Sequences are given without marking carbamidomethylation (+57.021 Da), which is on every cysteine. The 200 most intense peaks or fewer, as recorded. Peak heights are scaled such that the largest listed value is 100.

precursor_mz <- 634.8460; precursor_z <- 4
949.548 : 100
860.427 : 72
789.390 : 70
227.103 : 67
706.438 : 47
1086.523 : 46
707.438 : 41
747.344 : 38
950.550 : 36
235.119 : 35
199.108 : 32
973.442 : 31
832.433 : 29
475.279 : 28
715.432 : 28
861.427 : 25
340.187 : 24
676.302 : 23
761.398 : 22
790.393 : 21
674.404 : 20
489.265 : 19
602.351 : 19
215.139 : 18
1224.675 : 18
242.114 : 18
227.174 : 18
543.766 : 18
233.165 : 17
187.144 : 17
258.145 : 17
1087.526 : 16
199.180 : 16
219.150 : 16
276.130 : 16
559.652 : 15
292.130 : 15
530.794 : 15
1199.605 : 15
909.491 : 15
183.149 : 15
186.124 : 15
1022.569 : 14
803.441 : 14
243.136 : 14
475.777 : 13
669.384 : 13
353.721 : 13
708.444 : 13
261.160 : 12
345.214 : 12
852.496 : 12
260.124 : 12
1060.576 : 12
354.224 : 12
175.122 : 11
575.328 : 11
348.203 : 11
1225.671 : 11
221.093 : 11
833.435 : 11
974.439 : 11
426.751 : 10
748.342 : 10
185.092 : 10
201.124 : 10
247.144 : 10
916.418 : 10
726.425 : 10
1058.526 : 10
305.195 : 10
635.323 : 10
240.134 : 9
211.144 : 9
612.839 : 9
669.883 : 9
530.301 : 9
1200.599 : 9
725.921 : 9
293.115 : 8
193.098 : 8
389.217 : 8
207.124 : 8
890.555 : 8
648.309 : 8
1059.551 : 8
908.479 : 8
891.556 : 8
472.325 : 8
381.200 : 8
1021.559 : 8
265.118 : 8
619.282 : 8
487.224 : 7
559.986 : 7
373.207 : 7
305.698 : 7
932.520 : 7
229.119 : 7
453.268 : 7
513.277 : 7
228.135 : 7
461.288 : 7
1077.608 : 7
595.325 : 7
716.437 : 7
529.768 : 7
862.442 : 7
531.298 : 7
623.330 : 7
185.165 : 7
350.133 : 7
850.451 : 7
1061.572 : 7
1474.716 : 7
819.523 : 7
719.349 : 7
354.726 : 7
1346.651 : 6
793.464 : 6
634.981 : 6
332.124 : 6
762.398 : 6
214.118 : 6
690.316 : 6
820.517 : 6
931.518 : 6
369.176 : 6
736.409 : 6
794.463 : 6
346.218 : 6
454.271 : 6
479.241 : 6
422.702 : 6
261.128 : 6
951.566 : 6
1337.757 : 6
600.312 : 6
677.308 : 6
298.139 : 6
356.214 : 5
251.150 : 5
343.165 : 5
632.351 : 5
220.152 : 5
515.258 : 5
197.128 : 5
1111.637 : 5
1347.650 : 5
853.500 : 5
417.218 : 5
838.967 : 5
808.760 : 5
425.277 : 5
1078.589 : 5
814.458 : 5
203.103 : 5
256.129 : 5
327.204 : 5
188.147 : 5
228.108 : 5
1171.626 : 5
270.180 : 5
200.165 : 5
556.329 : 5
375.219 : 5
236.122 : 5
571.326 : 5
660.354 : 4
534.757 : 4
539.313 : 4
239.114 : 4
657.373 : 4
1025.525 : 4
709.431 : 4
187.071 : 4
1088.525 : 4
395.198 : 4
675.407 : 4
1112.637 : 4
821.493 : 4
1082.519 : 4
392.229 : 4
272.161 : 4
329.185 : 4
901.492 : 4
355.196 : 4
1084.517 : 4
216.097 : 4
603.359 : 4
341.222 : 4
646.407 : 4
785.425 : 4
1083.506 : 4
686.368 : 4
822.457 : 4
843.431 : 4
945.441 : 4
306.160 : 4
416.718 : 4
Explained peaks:
m/z 489.265: y4
m/z 602.351: y5 +I
m/z 715.432: y6 +L
m/z 852.496: y7 +H
m/z 426.751: y7(2+)
m/z 949.548: y8 +P
m/z 475.279: y8(2+)
m/z 1077.608: y9 +Q
m/z 539.313: y9(2+)
m/z 1224.675: y10 +F
m/z 612.839: y10(2+)
m/z 1337.757: y11 +L
m/z 669.384: y11(2+)
m/z 725.921: y12(2+) +I
m/z 838.967: y14(2+) +PE
m/z 559.652: y14(3+)
m/z 228.135: b3 +LGG
m/z 513.277: b5 +ER
m/z 660.354: b6 +F
m/z 789.390: b7 +E
m/z 395.198: b7(2+)
m/z 860.427: b8 +A
m/z 479.241: b9(2+) +P
m/z 1086.523: b10 +E
m/z 543.766: b10(2+)
m/z 1199.605: b11 +I
m/z 600.312: b11(2+)
m/z 258.145: y2-H2O
m/z 932.520: y8-NH3
m/z 1060.576: y9-NH3
m/z 530.301: y9-H2O(2+)
m/z 530.794: y9-NH3(2+)
m/z 534.757: b10-H2O(2+)
m/z 632.351: a6
m/z 761.398: a7
m/z 832.433: a8
m/z 1058.526: a10
m/z 298.139: EAP internal
m/z 327.204: INV internal
m/z 340.187: PEI internal
m/z 348.203: PHL internal
m/z 389.217: LFQ internal
m/z 453.268: PEIL internal
m/z 461.288: PHLI internal
m/z 575.328: PHLIN internal
m/z 674.404: PHLINV internal
m/z 475.777: y8(2+)+i
m/z 531.298: y9-NH3(2+)+i
m/z 559.986: y14(3+)+i
m/z 603.359: y5+i
m/z 669.883: y11(2+)+i
m/z 675.407: PHLINV internal+i
m/z 716.437: y6+i
m/z 726.425: y12(2+)+i
m/z 762.398: a7+i
m/z 790.393: b7+i
m/z 833.435: a8+i
m/z 853.500: y7+i
m/z 861.427: b8+i
m/z 950.550: y8+i
m/z 1061.572: y9-NH3+i
m/z 1087.526: b10+i
m/z 1088.525: b10+2i
m/z 1200.599: b11+i
m/z 1225.671: y10+i
What it could be:
1) LGGERFEAPEILFQPHLINVEK [99%]
Chemical formula: C117H182N30O33
Monoisotopic mass: 2535.3486 Da
Precursor error: +2.5 ppm
Explained intensity: 44%
Backbone bonds with an ion: 15 of 21
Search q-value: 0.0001
Protein's organism: Caenorhabditis elegans
Observed mass: 2535.355 Da
Order taken from the database: L1-G3, E4-R5, N19-K22
Probably co-isolated: TTGIVLDSGDGVTHTVPIYEGYALPHAILR/5 at m/z 633.94, with b2 203.103, b3 260.124, b4 373.207, y4 472.325, y6 706.438, y7 819.523, y8 890.555

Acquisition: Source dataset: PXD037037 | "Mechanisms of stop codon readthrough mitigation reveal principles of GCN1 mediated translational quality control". Species listed for the study: Caenorhabditis elegans and Homo sapiens. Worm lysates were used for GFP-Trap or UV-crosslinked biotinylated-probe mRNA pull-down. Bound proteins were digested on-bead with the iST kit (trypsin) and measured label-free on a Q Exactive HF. The sample was digested using trypsin. The fragmentation method was HCD, and the measurements were made on Q Exactive HF.